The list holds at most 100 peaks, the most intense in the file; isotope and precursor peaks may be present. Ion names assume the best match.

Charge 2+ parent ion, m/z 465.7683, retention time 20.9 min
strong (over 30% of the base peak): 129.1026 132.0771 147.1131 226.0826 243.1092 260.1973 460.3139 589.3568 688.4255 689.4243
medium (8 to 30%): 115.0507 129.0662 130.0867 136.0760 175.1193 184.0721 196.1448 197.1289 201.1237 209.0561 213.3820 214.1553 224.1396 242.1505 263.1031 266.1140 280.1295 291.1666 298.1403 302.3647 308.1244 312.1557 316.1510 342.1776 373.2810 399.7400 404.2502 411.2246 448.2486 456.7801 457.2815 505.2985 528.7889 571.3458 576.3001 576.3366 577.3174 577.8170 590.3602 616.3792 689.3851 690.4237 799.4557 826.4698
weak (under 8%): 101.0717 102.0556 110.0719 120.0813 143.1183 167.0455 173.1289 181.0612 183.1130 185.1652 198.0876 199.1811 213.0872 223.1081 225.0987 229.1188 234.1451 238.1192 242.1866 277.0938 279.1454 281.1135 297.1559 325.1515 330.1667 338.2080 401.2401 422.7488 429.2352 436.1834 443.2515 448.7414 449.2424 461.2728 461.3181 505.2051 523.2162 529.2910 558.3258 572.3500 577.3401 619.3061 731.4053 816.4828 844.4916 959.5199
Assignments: 101.0717 [immonium Q], 102.0556 [immonium E], 129.1026 [y1-H2O], 130.0867 [y1-NH3], 147.1131 [y1], 225.0987 [b2-H2O], 226.0826 [b2-NH3], 242.1866 [y2-H2O], 243.1092 [b2], 260.1973 [y2], 298.1403 [int(VES-H2O)], 312.1557 [int(ESI-H2O)], 316.1510 [int(VES)], 325.1515 [b3-NH3], 330.1667 [int(ESI)], 342.1776 [b3], 373.2810 [y3], 399.7400 [y7-H2O 2+], 429.2352 [int(VESI)], 443.2515 [int(ESIL)], 460.3139 [y4], 461.3181 [y4 isotope], 571.3458 [y5-H2O], 572.3500 [y5-H2O isotope], 589.3568 [y5], 590.3602 [y5 isotope], 688.4255 [y6], 689.4243 [y6 isotope], 690.4237 [y6 2nd isotope], 799.4557 [y7-NH3], 816.4828 [y7]
Possible peptides:
1) NQVESILK, 99%
Modifications: none
Theoretical neutral mass: 929.5182 Da
Precursor error: +4.1 ppm
Matched intensity: 46%
Cleavages seen: 7 of 7
Protein: Protein translocase subunit SecD (secD, A0A128WSD9)
Residues: 50-57
Order taken from the database: none
Probably co-isolated: NQPPDLDEALKR/3 at m/z 465.91, with 175.1193 [y1], 616.3792 [y5], 731.4053 [y6], 844.4916 [y7], 959.5199 [y8]

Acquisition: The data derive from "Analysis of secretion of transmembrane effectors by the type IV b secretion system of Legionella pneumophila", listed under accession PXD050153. This one is from Legionella pneumophila. The peptides result from digestion with trypsin. Acquisition: HCD on Q Exactive.